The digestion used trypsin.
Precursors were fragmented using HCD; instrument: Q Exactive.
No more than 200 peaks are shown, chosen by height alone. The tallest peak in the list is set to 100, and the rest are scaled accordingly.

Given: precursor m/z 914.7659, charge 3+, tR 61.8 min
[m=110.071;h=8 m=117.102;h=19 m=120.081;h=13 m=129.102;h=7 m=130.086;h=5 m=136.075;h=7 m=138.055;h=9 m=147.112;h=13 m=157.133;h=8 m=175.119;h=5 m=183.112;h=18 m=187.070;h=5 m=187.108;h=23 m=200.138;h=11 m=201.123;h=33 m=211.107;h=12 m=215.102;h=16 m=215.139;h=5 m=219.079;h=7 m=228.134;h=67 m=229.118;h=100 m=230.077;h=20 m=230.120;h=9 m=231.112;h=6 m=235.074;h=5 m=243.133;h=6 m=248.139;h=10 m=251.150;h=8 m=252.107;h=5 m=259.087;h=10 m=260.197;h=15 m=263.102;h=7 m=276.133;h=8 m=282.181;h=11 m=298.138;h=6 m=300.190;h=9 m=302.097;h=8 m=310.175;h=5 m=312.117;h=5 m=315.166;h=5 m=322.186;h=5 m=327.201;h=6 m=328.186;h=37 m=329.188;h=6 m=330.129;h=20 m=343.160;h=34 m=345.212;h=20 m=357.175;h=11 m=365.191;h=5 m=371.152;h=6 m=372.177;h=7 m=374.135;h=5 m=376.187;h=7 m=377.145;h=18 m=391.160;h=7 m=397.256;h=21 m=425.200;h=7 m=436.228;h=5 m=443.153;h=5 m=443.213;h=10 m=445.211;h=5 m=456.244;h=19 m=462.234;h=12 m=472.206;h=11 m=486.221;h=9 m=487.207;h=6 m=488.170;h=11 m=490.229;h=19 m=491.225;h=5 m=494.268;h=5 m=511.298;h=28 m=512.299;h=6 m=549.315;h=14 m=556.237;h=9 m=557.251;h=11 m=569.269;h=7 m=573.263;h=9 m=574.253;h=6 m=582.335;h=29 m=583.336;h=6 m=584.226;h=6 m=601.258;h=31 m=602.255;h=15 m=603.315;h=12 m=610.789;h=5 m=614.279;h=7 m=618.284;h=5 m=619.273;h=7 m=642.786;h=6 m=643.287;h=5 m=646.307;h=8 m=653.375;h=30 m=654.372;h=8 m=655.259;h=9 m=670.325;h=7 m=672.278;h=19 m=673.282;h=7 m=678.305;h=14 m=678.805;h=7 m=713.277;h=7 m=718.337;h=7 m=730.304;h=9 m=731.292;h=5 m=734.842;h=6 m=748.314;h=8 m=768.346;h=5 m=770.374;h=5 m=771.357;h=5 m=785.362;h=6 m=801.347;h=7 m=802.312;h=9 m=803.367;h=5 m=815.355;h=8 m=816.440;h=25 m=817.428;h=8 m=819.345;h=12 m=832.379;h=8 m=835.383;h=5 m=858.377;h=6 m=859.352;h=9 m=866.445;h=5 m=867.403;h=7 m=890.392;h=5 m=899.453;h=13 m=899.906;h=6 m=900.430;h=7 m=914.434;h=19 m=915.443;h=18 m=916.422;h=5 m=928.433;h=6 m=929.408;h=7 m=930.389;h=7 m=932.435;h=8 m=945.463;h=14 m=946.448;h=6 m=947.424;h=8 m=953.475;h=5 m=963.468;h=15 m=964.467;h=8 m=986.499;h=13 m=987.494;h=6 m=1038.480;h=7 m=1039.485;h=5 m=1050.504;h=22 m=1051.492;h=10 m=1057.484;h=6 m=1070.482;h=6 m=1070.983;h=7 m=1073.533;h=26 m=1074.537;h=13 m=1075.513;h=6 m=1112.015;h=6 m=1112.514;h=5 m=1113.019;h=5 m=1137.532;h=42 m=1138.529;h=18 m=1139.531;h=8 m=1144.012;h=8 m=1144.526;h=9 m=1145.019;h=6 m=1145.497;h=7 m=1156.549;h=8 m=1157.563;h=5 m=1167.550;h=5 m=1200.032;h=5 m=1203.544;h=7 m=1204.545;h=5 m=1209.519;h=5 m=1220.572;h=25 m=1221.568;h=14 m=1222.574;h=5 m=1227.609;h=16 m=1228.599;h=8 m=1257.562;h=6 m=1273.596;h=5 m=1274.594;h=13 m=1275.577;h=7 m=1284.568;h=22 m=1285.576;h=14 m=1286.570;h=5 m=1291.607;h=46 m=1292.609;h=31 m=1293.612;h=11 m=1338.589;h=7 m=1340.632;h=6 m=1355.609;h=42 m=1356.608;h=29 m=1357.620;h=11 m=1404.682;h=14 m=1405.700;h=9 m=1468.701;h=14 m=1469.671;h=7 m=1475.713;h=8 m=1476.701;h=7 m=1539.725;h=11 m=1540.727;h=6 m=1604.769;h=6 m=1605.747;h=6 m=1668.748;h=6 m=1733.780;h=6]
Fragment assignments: 147.112 = y1 +K; 260.197 = y2 +L; 397.256 = y3 +H; 511.298 = y4 +N; 582.335 = y5 +A; 653.375 = y6 +A; 816.440 = y7 +Y; 963.468 = y8 +M(ox); 1050.504 = y9 +S; 1137.532 = y10 +S; 569.269 = y10 2+; 1284.568 = y11 +M(ox); 642.786 = y11 2+; 1355.609 = y12 +A; 678.305 = y12 2+; 1468.701 = y13 +I; 734.842 = y13 2+; 1539.725 = y14 +A; 770.374 = y14 2+; 1668.748 = y15 +E; 1070.482 = y19 2+; 1144.012 = y20 2+ +F; 229.118 = b2 +LD; 328.186 = b3 +V; 456.244 = b4 +Q; 603.315 = b5 +F; 718.337 = b6 +D; 832.379 = b7 +N; 945.463 = b8 +I; 1203.544 = b10 +EE; 1274.594 = b11 +A; 1605.747 = b14 +IAM(ox); 129.102 = y1-H2O; 130.086 = y1-NH3; 494.268 = y4-NH3; 946.448 = y8-NH3; 986.499 = y9-CH4SO; 1073.533 = y10-CH4SO; 1220.572 = y11-CH4SO; 610.789 = y11-CH4SO 2+; 1291.607 = y12-CH4SO; 1338.589 = y12-NH3; 646.307 = y12-CH4SO 2+; 1404.682 = y13-CH4SO; 1604.769 = y15-CH4SO; 890.392 = y16-H2O 2+; 947.424 = y17-NH3 2+; 1038.480 = y19-CH4SO 2+; 1112.015 = y20-CH4SO 2+; 211.107 = b2-H2O; 310.175 = b3-H2O; 815.355 = b7-NH3; 928.433 = b8-NH3; 1057.484 = b9-NH3; 201.123 = a2; 300.190 = a3; 187.108 = int. DV-CO; 200.138 = int. VQ-CO; 215.102 = int. DV; 215.139 = int. IE-CO; 219.079 = int. AM(ox); 228.134 = int. VQ; 230.077 = int. DN; 235.074 = int. M(ox)S; 243.133 = int. IE; 248.139 = int. QF-CO; 251.150 = int. HL; 252.107 = int. NH; 263.102 = int. FD; 276.133 = int. QF; 312.117 = int. EEA-H2O; 330.129 = int. EEA; 343.160 = int. DVQ; 357.175 = int. NIE; 365.191 = int. NHL; 372.177 = int. IEE; 377.145 = int. FDN; 391.160 = int. QFD; 436.228 = int. ANHL; 443.213 = int. IEEA; 472.206 = int. DNIE; 486.221 = int. NIEE; 490.229 = int. DVQF; 110.071 = immonium H; 120.081 = immonium F; 136.075 = immonium Y; 230.120 = b2 13C; 329.188 = b3 13C; 512.299 = y4 13C; 583.336 = y5 13C; 643.287 = y11 2+ 13C; 678.805 = y12 2+ 13C; 964.467 = y8 13C; 987.494 = y9-CH4SO 13C; 1070.983 = y19 2+ 13C; 1074.537 = y10-CH4SO 13C; 1112.514 = y20-CH4SO 2+ 13C; 1113.019 = y20-CH4SO 2+ 13C2; 1138.529 = y10 13C; 1139.531 = y10 13C2; 1204.545 = b10 13C; 1221.568 = y11-CH4SO 13C; 1222.574 = y11-CH4SO 13C2; 1285.576 = y11 13C; 1286.570 = y11 13C2; 1292.609 = y12-CH4SO 13C; 1293.612 = y12-CH4SO 13C2; 1356.608 = y12 13C; 1357.620 = y12 13C2; 1540.727 = y14 13C
Peptide matches:
1. LDVQFDNIEEAIAM(ox)SSM(ox)YAANHLK (near certain)
Mods: oxidation on M14 and oxidation on M17
Chemical formula: C118H184N30O41S2
Intensity explained: 67%
Bonds covered: 22 of 23
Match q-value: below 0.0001